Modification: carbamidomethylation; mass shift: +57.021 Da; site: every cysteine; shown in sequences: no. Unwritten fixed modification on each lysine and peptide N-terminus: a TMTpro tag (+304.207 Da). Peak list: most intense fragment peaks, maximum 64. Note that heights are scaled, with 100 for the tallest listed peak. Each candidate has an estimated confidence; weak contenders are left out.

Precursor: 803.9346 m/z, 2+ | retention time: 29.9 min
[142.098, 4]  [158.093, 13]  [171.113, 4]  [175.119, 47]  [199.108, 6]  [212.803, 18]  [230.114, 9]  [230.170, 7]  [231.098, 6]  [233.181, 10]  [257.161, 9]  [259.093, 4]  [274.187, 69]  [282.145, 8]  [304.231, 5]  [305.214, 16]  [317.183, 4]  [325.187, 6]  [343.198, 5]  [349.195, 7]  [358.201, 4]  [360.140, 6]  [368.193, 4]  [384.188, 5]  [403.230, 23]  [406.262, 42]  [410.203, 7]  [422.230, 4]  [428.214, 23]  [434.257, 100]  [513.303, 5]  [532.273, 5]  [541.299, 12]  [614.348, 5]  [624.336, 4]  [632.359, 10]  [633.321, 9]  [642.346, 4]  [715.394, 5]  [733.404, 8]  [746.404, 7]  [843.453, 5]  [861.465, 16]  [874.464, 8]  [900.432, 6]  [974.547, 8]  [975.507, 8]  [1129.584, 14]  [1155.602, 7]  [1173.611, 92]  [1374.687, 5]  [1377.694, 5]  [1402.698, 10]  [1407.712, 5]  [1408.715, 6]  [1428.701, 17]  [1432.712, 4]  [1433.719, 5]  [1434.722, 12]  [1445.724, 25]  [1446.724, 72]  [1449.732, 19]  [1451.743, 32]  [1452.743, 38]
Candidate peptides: {"EPTTQITEEVR": "99%"}
Chemical formula: C62[13C]7H116N16[15N]2O25 | Calculated monoisotopic mass: 1605.8535 Da | Matched intensity: 62% | Cleavages seen: 9 of 10 | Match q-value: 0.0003 | Protein match: Inositol 1,4,5-trisphosphate-gated calcium channel ITPR1 (Itpr1, P29994) | Neutral mass: 1605.855 Da
Assignments:
[142.098, 4][unassigned]  [158.093, 13][y1-NH3+]  [171.113, 4][PT-CO internal]  [175.119, 47][y1+]  [199.108, 6][PT internal]  [212.803, 18][unassigned]  [230.114, 9][TQ internal]  [230.170, 7][unassigned]  [231.098, 6][TE internal]  [233.181, 10][unassigned]  [257.161, 9][y2-NH3+]  [259.093, 4][EE internal]  [274.187, 69][y2+]  [282.145, 8][unassigned]  [304.231, 5][unassigned]  [305.214, 16][intact tag]  [317.183, 4][unassigned]  [325.187, 6][TQI-H2O internal]  [343.198, 5][TQI internal]  [349.195, 7][unassigned]  [358.201, 4][unassigned]  [360.140, 6][TEE internal]  [368.193, 4][unassigned]  [384.188, 5][unassigned]  [403.230, 23][y3+]  [406.262, 42][a1+]  [410.203, 7][unassigned]  [422.230, 4][unassigned]  [428.214, 23][PTTQ internal]  [434.257, 100][b1+]  [513.303, 5][b2-H2O+]  [532.273, 5][y4+]  [541.299, 12][PTTQI internal]  [614.348, 5][b3-H2O+]  [624.336, 4][unassigned]  [632.359, 10][b3+]  [633.321, 9][y5+]  [642.346, 4][PTTQIT internal]  [715.394, 5][b4-H2O+]  [733.404, 8][b4+]  [746.404, 7][y6+]  [843.453, 5][b5-H2O+]  [861.465, 16][b5+]  [874.464, 8][y7+]  [900.432, 6][unassigned]  [974.547, 8][b6+]  [975.507, 8][y8+]  [1129.584, 14][unassigned]  [1155.602, 7][y10-H2O+]  [1173.611, 92][y10+]  [1374.687, 5][unassigned]  [1377.694, 5][unassigned]  [1402.698, 10][unassigned]  [1407.712, 5][unassigned]  [1408.715, 6][unassigned]  [1428.701, 17][unassigned]  [1432.712, 4][unassigned]  [1433.719, 5][unassigned]  [1434.722, 12][unassigned]  [1445.724, 25][unassigned]  [1446.724, 72][unassigned]  [1449.732, 19][unassigned]  [1451.743, 32][unassigned]  [1452.743, 38][unassigned]

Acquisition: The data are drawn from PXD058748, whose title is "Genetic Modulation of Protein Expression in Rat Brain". The biological source of the sample is Rattus norvegicus. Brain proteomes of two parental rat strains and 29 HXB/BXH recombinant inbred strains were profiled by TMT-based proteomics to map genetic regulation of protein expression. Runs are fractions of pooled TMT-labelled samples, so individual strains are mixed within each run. Conditions of this sample: material: whole brain. Peptides were produced with trypsin as the protease. The spectra come from Orbitrap Fusion, and fragmentation was by HCD.